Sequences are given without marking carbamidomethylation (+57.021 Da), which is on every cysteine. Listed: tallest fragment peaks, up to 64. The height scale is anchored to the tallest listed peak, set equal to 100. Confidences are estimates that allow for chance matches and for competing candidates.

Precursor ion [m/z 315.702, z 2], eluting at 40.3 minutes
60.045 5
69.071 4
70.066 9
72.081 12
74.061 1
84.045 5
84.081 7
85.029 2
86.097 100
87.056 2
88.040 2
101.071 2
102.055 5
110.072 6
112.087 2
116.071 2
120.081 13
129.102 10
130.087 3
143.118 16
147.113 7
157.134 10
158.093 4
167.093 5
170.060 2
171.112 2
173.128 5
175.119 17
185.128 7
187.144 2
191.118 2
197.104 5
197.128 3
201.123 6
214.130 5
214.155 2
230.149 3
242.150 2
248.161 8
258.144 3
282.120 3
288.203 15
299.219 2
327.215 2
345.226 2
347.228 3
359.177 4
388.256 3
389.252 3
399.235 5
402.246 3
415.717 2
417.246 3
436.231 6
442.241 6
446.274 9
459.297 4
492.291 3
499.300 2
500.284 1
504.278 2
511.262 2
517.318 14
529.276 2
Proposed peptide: IAGKGGK (90%)
Elemental formula: C27H51N9O8 | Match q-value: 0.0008 | Observed mass: 629.389 Da | Residues whose order the peaks leave open: I1-A2, K4-G6
Fragment assignments:
60.045 5 none
69.071 4 none
70.066 9 none
72.081 12 none
74.061 1 none
84.045 5 none
84.081 7 imm(K-17)
85.029 2 none
86.097 100 imm(L/I)
87.056 2 none
88.040 2 none
101.071 2 none
102.055 5 none
110.072 6 none
112.087 2 none
116.071 2 none
120.081 13 none
129.102 10 y1-18
130.087 3 y1-17
143.118 16 none
147.113 7 y1
157.134 10 a2
158.093 4 none
167.093 5 none
170.060 2 none
171.112 2 none
173.128 5 none
175.119 17 none
185.128 7 b2
187.144 2 none
191.118 2 none
197.104 5 none
197.128 3 none
201.123 6 none
214.130 5 none
214.155 2 a3
230.149 3 none
242.150 2 b3
248.161 8 none
258.144 3 none
282.120 3 none
288.203 15 none
299.219 2 none
327.215 2 none
345.226 2 none
347.228 3 none
359.177 4 none
388.256 3 none
389.252 3 y4
399.235 5 none
402.246 3 none
415.717 2 none
417.246 3 none
436.231 6 none
442.241 6 none
446.274 9 y5
459.297 4 none
492.291 3 none
499.300 2 none
500.284 1 y6-17
504.278 2 none
511.262 2 none
517.318 14 none
529.276 2 none

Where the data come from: Source organism: Homo sapiens. Sample conditions: material: cells; extract: anti-Flag immunoprecipitation. Digestion of the proteins employed trypsin. Instrument: Q Exactive HF; fragmentation: HCD.